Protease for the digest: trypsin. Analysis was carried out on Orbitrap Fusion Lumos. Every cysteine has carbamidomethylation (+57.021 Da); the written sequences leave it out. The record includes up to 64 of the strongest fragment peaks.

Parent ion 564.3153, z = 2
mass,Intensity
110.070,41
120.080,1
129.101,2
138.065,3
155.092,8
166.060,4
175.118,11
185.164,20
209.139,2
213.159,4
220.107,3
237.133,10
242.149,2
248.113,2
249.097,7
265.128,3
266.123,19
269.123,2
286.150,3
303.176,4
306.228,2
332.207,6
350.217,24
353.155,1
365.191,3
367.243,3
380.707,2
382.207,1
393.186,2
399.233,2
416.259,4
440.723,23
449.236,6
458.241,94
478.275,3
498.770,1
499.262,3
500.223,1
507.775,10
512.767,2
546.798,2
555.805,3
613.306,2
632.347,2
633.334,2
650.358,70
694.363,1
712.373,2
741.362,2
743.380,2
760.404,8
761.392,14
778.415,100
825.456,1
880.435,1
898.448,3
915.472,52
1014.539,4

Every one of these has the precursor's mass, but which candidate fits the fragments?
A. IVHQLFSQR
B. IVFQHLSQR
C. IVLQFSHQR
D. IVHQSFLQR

Chosen: D (IVHQSFLQR).

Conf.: firm
What each peak is:
110.07: H immonium
120.08: F immonium
175.12: y1+
185.16: a2+
209.14: int VH-CO
213.16: b2+
237.13: int VH
242.15: int LQ
266.12: int HQ
286.15: y2-NH3+
303.18: y2+
332.21: b3-H2O+
350.22: b3+
353.16: int HQS
365.19: int VHQ
380.71: y6-H2O++
399.23: y3-NH3+
416.26: y3+
449.24: y7-H2O++
458.24: y7++
478.28: b4+
498.77: y8-H2O++
499.26: y8-NH3++
500.22: int HQSF
507.78: y8++
555.81: p-NH3++
632.35: y5-H2O+
633.33: y5-NH3+
650.36: y5+
694.36: b6-H2O+
712.37: b6+
760.40: y6-H2O+
761.39: y6-NH3+
778.42: y6+
825.46: b7+
898.45: y7-NH3+
915.47: y7+
1014.54: y8+